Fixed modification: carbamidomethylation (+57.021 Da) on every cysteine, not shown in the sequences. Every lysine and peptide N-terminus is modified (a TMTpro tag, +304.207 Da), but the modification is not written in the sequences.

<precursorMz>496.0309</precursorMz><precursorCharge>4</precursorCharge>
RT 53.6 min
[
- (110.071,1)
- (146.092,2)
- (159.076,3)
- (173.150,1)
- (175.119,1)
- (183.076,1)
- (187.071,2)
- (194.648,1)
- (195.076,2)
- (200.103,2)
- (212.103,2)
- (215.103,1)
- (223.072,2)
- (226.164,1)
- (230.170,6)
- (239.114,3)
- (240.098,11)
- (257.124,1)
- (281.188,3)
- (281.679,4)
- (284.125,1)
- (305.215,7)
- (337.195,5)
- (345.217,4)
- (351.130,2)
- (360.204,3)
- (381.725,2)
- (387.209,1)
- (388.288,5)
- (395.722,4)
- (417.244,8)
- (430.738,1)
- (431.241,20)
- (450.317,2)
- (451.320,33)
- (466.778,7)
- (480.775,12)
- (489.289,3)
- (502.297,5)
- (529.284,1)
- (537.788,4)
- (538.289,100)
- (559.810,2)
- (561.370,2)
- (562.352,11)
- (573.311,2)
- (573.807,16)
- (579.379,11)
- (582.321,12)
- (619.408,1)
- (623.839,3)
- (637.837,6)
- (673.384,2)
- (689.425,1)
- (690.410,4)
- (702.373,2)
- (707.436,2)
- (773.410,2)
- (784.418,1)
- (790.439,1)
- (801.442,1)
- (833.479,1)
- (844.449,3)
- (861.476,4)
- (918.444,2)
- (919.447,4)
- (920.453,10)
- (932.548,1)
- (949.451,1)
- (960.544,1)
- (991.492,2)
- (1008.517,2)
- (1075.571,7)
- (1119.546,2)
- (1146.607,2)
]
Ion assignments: {"y1": 451.320, "y1^2": 226.164, "y2": 579.379, "y3": 707.436, "b3^2": 360.204, "b4": 790.439, "b4^2": 395.722, "b5": 861.476, "b5^2": 431.241, "b6": 960.544, "b6^2": 480.775, "b7": 1075.571, "b7^2": 538.289, "b8": 1146.607, "b8^2": 573.807, "b9^2": 637.837, "y2-H2O": 561.370, "y2-NH3^2": 281.679, "y3-H2O": 689.425, "y3-NH3": 690.410, "b3-NH3": 702.373, "b4-NH3": 773.410, "b4-NH3^2": 387.209, "b5-NH3": 844.449, "b7-H2O^2": 529.284, "a5": 833.479, "a6": 932.548, "internal DA-CO": 159.076, "internal DA": 187.071, "internal AQ": 200.103, "internal VD": 215.103, "internal QQ": 257.124, "cleaved tag": 305.215}
Suggested sequence: REEAAVDAQQQK
Estimated probability: 99%
Mods: only the fixed ones; Calculated monoisotopic mass: 1980.0885 Da; Precursor error: +3.0 ppm; Precursor neutral mass: 1980.094 Da; Residues the ladder does not order: R1-E3

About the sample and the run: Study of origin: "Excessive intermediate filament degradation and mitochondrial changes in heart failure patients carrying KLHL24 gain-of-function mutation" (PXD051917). This sample is of Homo sapiens origin. The digestion used trypsin. Run on Orbitrap Exploris 480, fragmented with HCD.